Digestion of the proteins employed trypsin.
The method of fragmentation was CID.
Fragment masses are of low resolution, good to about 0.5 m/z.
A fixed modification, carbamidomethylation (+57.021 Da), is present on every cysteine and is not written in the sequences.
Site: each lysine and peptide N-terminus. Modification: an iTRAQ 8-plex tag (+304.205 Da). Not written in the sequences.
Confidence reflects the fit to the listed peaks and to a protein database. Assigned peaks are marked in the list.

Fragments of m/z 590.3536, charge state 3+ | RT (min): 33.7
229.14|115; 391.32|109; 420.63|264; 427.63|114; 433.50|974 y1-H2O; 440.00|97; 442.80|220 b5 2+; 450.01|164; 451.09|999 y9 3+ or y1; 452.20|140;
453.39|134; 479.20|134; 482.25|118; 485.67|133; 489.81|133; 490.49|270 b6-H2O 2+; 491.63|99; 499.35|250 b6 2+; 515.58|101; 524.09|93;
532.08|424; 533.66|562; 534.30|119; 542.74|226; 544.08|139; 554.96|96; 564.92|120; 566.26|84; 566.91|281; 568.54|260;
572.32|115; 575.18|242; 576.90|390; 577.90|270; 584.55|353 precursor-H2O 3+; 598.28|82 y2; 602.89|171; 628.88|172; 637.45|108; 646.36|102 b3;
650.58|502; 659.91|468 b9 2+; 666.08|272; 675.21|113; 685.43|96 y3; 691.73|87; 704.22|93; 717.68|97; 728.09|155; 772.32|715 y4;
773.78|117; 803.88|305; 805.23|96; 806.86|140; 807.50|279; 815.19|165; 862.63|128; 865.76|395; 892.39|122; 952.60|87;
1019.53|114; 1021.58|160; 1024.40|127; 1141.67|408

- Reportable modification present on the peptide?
  No modifications to list.

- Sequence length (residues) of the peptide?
  10 residues in total.

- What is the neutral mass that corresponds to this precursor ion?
  The m/z less the proton mass (1.00728), all multiplied by 3, is 1768.039 Da.

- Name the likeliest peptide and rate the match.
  {"DILHTISSFK": "secure, 99%"}